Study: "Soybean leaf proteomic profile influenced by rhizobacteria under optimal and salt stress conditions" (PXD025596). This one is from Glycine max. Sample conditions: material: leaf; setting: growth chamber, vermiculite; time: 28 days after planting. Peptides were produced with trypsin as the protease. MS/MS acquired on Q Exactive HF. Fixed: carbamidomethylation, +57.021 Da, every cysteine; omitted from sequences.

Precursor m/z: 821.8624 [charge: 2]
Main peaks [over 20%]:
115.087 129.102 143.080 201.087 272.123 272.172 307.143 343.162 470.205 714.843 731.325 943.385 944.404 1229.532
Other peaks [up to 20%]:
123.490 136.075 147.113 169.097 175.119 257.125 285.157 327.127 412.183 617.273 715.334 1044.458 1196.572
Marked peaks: 147.113 [y1]; 307.143 [y2]; 470.205 [y3]; 617.273 [y4]; 731.325 [y5]; 943.385 [y7]; 1044.458 [y8]; 1229.532 [y10]; 143.080 [b2]; 272.123 [b3]; 343.162 [b4]; 129.102 [y1-H2O]; 115.087 [a2]; 201.087 [int. AE]; 257.125 [int. AAN]; 327.127 [int. PDN]; 136.075 [imm(Y)]
Suggested sequence: AAEAANATPDNFYCK
Match confidence: 99%
Monoisotopic mass: 1641.7093 Da
Mass error: +0.6 ppm
Explained intensity: 70%
Backbone bonds with an ion: 11 of 14
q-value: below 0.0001
Neutral mass: 1641.710 Da
Stretches of unproven order: N6-A7, P9-D10